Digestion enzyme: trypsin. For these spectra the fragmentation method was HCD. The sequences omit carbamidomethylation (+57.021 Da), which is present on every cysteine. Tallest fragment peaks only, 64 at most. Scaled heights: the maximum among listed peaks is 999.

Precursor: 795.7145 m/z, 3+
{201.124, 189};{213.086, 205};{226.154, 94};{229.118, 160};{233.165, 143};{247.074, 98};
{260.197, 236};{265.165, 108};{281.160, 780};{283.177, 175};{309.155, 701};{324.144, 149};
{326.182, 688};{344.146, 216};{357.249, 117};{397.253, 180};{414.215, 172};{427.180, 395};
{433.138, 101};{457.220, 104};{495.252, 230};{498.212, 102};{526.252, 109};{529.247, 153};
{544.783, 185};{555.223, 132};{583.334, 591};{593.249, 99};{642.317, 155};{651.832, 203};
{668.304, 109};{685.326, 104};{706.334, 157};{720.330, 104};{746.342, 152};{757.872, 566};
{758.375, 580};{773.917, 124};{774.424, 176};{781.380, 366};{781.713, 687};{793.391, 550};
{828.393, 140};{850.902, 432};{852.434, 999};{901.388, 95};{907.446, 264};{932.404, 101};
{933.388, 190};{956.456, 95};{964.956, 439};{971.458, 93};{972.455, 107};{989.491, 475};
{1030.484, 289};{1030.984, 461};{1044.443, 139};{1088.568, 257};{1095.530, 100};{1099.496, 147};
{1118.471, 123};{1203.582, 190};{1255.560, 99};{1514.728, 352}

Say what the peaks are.
y2 +LK = 260.197, y3 +H = 397.253, y4 +W = 583.334, y7 +GPD = 852.434, y8 +H = 989.491, y8^2+ = 495.252, y9 +V = 1088.568, y9^2+ = 544.783, y10 +D = 1203.582, y11^2+ +V = 651.832, y13 +PD = 1514.728, y13^2+ = 757.872, y14^2+ +A = 793.391, y15^2+ +D = 850.902, y16^2+ +I = 907.446, y17^2+ +D = 964.956, y18^2+ +M = 1030.484, b3 +[+43.0058]-GPK = 326.182, b4 +M = 457.220, b4^2+ = 229.118, b6 +DI = 685.326, y8-NH3 = 972.455, y17-NH3^2+ = 956.456, b3-NH3 = 309.155, b5-NH3 = 555.223, b6-NH3 = 668.304, int. PD = 213.086, int. PK = 226.154, int. MD = 247.074, int. WH = 324.144, int. DID = 344.146, int. PDVD = 427.180, int. PDVDV = 526.252, y13^2+ isotope = 758.375, y18^2+ isotope = 1030.984

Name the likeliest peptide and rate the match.
[+43.0058]-GPKMDIDAPDVDVHGPDWHLK
Probability: 0.99

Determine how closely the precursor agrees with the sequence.
Theoretical m/z = 795.7146, thus error = -0.1 ppm.

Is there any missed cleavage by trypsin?
Missed cleavage count: 1; located after K3.

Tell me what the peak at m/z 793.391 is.
The ion y14^2+ gives the peak at m/z 793.391; it corresponds to the last 14 residues (APDVDVHGPDWHLK), charge 2+.

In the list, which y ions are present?
y2, y3, y4, y7, y8, y9, y10, y11, y13, y14, y15, y16, y17 and y18.